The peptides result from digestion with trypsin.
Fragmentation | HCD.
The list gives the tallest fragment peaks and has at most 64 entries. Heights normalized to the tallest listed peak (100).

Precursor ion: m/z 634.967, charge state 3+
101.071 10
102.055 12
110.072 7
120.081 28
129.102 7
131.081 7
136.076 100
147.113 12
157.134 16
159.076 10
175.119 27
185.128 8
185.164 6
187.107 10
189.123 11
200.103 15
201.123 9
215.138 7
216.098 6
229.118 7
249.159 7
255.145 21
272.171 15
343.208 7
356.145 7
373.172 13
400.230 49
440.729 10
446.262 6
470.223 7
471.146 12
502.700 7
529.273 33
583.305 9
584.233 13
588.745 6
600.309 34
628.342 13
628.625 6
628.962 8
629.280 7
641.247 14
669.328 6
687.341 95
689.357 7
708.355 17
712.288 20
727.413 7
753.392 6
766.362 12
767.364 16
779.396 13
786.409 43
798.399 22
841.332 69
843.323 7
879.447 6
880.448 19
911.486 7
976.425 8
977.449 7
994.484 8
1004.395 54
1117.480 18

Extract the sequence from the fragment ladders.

The precursor, m/z 634.967 with charge state 3+, has neutral mass 1901.879 Da.

The y ions, taken from the C-terminus, build up from water plus a proton (19.018):
y1 175.119: +156.101 = R
y2 272.171: +97.052 = P
y3 343.208: +71.037 = A
y4 400.230: +57.022 = G
y5 529.273: +129.043 = E
y6 600.309: +71.036 = A
y7 687.341: +87.032 = S
y8 786.409: +99.068 = V
Interval from the last y ion to the full peptide (MH+): 1116.48 = a gap of unknown composition

The b-ion series, read from the N-terminus, with a start of 1.007 (one proton):
b 471.146: +470.139 = a gap of unknown composition
b 584.233: +113.087 = L/I
b 641.247: +57.014 = G
b 712.288: +71.041 = A
b 841.332: +129.044 = E
b 1004.395: +163.063 = Y
b 1117.480: +113.085 = L/I

The steps fix <470.139>LGAEYLVSAEGAPR, where a mass stands for residues that they leave open. I and L are not distinguished.

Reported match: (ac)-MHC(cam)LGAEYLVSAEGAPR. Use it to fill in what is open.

- (ac)-MHC(cam): calculated 470.141, observed 470.139
Its calculated mass is 1901.876 Da, and the precursor gives 1901.879.

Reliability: almost certain, 99%
Matched peaks:
| m/z | ion |
|---|---|
| 175.119 | y1 |
| 272.171 | y2 |
| 343.208 | y3 |
| 400.230 | y4 |
| 529.273 | y5 |
| 600.309 | y6 |
| 687.341 | y7 |
| 786.409 | y8 |
| 471.146 | b3 |
| 584.233 | b4 |
| 641.247 | b5 |
| 712.288 | b6 |
| 841.332 | b7 |
| 1004.395 | b8 |
| 502.700 | b8++ |
| 1117.480 | b9 |
| 255.145 | y2-NH3 |
| 669.328 | y7-H2O |
| 708.355 | y14-NH3++ |
| 628.962 | precursor-H2O+++ |
| 131.081 | internal SA-CO |
| 159.076 | internal SA |
| 187.107 | internal VS |
| 102.055 | imm E |
| 110.072 | imm H |
| 136.076 | imm Y |